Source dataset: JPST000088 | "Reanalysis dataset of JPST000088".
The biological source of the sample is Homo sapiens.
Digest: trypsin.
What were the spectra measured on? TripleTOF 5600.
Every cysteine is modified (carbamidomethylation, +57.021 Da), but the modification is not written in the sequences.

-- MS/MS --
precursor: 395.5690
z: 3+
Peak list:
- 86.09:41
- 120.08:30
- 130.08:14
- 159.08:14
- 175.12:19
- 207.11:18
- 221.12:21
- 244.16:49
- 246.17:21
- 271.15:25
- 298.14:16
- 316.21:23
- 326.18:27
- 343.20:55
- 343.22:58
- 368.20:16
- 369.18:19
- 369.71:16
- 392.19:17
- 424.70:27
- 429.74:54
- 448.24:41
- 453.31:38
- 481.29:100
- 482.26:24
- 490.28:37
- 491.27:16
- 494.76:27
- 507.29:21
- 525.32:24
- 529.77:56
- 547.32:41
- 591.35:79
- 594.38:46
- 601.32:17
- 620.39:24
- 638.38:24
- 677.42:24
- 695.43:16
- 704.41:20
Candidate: RGGPILTFPAR, 0.99
Modified residues: none
Calculated monoisotopic mass: 1183.6826 Da
Precursor error: +2.2 ppm
Cleavages seen: 6 of 10
Observed mass: 1183.685 Da
Order taken from the database: R1-G3, F8-A10
Annotated peaks: {"y1": 175.12, "y4": 490.28, "y6": 704.41, "b3": 271.15, "b4": 368.20, "b5": 481.29, "b6": 594.38, "b7": 695.43, "y3-NH3": 326.18, "b7-H2O": 677.42}